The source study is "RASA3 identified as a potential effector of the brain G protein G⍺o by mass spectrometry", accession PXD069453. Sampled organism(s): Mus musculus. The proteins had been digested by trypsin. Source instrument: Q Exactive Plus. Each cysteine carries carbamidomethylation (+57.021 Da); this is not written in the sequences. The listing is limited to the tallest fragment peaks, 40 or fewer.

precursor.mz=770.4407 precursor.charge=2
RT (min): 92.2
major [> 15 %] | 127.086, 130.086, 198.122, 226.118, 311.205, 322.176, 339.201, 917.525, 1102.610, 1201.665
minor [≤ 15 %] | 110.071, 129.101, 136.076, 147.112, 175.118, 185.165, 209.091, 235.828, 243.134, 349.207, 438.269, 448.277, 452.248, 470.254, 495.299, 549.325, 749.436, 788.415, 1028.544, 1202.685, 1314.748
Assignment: [Delta:H(2)C(2)]-QALVGQPASLTVTTK [leaning]
Precursor neutral mass: 1538.867 Da
Marked peaks: 226.118: b2 | 339.201: b3 | 917.525: y9 | 1102.610: y11 | 311.205: a3 | 198.122: a2 | 1201.665: y12 | 322.176: b3-NH3 | 127.086: a1 | 130.086: y1-NH3 | 438.269: b4 | 129.101: y1-H2O | 349.207: y3 | 209.091: b2-NH3 | 1314.748: y13 | 749.436: y7 | 549.325: y5 | 448.277: y4 | 147.112: y1